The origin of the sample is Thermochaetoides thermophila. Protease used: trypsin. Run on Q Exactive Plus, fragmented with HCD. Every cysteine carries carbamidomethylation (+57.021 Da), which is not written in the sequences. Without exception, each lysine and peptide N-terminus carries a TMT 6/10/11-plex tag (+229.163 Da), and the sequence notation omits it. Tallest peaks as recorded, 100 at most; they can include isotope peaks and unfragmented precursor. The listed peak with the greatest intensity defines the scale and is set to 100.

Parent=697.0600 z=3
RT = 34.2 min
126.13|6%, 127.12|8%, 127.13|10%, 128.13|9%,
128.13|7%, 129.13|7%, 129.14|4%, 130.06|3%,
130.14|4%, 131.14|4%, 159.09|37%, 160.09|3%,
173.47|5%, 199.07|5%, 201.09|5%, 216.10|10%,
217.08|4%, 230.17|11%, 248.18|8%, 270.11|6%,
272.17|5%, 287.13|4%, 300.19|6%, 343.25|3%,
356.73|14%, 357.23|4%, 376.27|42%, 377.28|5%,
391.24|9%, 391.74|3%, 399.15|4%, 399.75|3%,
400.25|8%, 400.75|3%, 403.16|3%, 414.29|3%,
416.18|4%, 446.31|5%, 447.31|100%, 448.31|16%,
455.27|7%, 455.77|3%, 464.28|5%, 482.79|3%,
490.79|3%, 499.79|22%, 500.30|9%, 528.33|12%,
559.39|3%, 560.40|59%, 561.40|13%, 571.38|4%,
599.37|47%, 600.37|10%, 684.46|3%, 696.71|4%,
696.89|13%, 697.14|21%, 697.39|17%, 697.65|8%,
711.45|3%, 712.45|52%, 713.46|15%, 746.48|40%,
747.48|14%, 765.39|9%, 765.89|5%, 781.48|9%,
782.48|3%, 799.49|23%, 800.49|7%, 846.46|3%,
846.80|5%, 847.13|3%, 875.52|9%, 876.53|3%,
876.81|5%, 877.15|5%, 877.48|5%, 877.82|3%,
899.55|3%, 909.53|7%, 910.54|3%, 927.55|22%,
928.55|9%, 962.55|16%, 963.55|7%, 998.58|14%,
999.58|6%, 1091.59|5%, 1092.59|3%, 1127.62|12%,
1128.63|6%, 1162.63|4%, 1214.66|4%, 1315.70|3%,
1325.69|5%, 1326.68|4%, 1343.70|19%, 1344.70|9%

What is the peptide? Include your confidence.
  LANALSQAESEWLAK (0.99)

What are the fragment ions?
y1 = 376.27, y2 = 447.31, y3 = 560.40, y4 = 746.48, y5 = 875.52, y6 = 962.55, y7 = 1091.59, y8 = 1162.63, b1 = 343.25, b2 = 414.29, b3 = 528.33, b4 = 599.37, b5 = 712.45, b6 = 799.49, b7 = 927.55, b8 = 998.58, b9 = 1127.62, b10 = 1214.66, b11 = 1343.70, b6-H2O = 781.48, b7-H2O = 909.53, b11-H2O = 1325.69, a4 = 571.38, a5 = 684.46, a7 = 899.55, a11 = 1315.70, int(ES-H2O) = 199.07, int(AE) = 201.09, int(SQ) = 216.10, int(ES) = 217.08, int(SQA) = 287.13, int(SEW) = 403.16, int(SQAE) = 416.18, imm W = 159.09, tag ion = 230.17, reporter ion = 126.13, reporter ion = 127.12, reporter ion = 127.13, reporter ion = 128.13, reporter ion = 128.13, reporter ion = 129.13, reporter ion = 129.14, reporter ion = 130.14, reporter ion = 131.14, imm W M+1 = 160.09, y1 M+1 = 377.28, y2 M+1 = 448.31, y3 M+1 = 561.40, b4 M+1 = 600.37, b5 M+1 = 713.46, y4 M+1 = 747.48, b6-H2O M+1 = 782.48, b6 M+1 = 800.49, y5 M+1 = 876.53, b7-H2O M+1 = 910.54, b7 M+1 = 928.55, y6 M+1 = 963.55, b8 M+1 = 999.58, y7 M+1 = 1092.59, b9 M+1 = 1128.63, b11-H2O M+1 = 1326.68, b11 M+1 = 1344.70

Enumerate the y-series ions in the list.
y1, y2, y3, y4, y5, y6, y7 and y8.

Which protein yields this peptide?
Lysophospholipase (CTHT_0060680, G0SF37, Chaetomium thermophilum), residues 73 to 87.

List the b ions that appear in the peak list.
b1, b2, b3, b4, b5, b6, b7, b8, b9, b10 and b11.

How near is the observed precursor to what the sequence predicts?
The theoretical m/z is 697.0613, which gives an error of -1.9 ppm.